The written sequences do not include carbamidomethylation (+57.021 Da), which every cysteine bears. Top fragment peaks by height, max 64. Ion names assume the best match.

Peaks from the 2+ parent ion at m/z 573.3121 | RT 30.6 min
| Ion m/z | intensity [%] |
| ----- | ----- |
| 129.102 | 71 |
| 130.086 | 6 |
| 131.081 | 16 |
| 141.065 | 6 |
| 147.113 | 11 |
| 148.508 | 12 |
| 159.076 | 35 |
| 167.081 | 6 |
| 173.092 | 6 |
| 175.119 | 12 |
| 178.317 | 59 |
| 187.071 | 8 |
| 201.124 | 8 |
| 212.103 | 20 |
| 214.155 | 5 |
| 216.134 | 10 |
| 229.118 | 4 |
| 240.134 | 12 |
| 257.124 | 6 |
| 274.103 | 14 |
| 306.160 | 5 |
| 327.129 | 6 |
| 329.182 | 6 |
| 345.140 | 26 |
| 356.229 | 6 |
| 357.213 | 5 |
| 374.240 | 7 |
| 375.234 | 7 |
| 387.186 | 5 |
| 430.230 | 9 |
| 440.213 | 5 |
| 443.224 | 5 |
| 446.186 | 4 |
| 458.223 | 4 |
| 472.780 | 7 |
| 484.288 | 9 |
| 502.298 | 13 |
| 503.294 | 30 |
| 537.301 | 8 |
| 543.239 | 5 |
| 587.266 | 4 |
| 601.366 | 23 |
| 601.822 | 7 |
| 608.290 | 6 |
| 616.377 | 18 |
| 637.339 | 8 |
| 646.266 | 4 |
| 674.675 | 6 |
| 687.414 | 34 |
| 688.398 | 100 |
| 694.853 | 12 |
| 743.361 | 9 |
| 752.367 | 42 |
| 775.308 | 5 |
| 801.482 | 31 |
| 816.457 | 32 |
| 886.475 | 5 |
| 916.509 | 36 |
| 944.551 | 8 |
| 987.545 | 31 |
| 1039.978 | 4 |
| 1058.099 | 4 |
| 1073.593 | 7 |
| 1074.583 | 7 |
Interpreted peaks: 147.113 = y(1) +K; 374.240 = y(3) +QV; 502.298 = y(4) +Q; 601.366 = y(5) +V; 688.398 = y(6) +S; 801.482 = y(7) +I; 916.509 = y(8) +D; 987.545 = y(9) +A; 1074.583 = y(10) +S; 159.076 = b(2) +AS; 345.140 = b(4) +AD; 458.223 = b(5) +I; 129.102 = y(1)-H2O; 130.086 = y(1)-NH3; 356.229 = y(3)-H2O; 357.213 = y(3)-NH3; 484.288 = y(4)-H2O; 141.065 = b(2)-H2O; 212.103 = b(3)-H2O; 327.129 = b(4)-H2O; 440.213 = b(5)-H2O; 131.081 = a(2); 430.230 = a(5); 187.071 = internal AD; 201.124 = internal IS; 229.118 = internal DI; 257.124 = internal QQ; 274.103 = internal SAD; 387.186 = internal SADI; 443.224 = internal SVQQ
Candidates:
- ASADISVQQVK, 99%
Modified residues: none
Chemical formula: C48H84N14O18
Precursor error: +0.7 ppm
Explained intensity: 57%
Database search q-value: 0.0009
Cleavage: one end was not made by the enzyme
Order not shown by the fragments: Q9-V10

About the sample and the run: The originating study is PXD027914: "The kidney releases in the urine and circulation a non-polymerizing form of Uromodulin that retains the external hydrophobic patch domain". Experimental condition: organism: Homo sapiens; method: Orbitrap Fusion Lumos, trypsin digest, EThcD. The protein sample was treated with trypsin for digestion. Acquired with HCD fragmentation.